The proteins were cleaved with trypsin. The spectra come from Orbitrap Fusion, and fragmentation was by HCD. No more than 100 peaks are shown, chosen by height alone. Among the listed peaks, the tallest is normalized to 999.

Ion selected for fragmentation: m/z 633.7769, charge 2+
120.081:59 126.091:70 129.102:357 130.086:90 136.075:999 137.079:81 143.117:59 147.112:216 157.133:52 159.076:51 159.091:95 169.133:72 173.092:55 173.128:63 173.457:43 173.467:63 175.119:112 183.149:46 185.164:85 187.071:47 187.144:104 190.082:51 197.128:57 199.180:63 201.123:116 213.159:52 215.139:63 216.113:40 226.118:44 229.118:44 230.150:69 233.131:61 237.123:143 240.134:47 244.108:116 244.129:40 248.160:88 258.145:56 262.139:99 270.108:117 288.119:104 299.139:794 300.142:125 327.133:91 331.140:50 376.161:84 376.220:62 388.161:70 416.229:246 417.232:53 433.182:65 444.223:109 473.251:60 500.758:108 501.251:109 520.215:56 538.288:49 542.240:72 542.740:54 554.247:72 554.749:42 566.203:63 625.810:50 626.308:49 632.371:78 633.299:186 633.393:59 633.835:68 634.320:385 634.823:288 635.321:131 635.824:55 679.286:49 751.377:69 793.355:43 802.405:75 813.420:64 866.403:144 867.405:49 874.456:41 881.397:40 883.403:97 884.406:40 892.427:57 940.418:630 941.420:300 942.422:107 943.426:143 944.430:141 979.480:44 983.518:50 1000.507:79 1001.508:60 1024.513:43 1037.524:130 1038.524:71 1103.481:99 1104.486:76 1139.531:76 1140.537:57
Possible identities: {"YYGGC[Carbamidomethyl]QYIDK": "99%"}
PTMs: carbamidomethylation on C5
Theoretical neutral mass: 1265.5387 Da
Matched intensity: 39%
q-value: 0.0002
Observed mass: 1265.539 Da
Stretches of unproven order: G4-Q6, Y7-I8
Explained peaks: y1 147.112; y2 262.139; y4 538.288; y7 883.403; y8 940.418; y9 1103.481; b2 327.133; y1-H2O 129.102; y1-NH3 130.086; y2-H2O 244.129; a2 299.139; Y immonium 136.075; Y immonium M+1 137.079; a2 M+1 300.142; y7 M+1 884.406; y8 M+1 941.420; y8 M+2 942.422; y9 M+1 1104.486